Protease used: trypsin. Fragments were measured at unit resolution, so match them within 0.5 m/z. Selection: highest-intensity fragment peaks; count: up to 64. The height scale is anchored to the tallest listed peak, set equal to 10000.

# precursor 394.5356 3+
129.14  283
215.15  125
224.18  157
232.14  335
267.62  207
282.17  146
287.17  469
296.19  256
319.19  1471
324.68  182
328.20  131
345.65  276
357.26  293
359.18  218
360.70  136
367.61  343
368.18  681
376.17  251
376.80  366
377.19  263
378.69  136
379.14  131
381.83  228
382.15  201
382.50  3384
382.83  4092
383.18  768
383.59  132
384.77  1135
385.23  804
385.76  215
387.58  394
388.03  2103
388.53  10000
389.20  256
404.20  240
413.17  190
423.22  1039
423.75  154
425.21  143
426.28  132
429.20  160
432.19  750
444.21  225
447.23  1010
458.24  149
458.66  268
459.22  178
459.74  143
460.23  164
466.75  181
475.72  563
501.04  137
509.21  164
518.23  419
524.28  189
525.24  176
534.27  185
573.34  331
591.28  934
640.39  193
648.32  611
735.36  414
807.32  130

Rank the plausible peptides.
KVESFGSQSGR - high

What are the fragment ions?
y(2)	232.14
y(5)++	267.62
y(3)	319.19
b(3)	357.26
b(7)++	368.18
parent-H2O+++	388.53
y(8)-H2O++	404.20
b(8)-H2O++	423.22
b(8)++	432.19
b(4)	444.21
y(4)	447.23
b(9)++	475.72
y(6) or b(5)	591.28
b(6)	648.32
b(7)	735.36

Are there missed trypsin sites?
1 in total, after K1.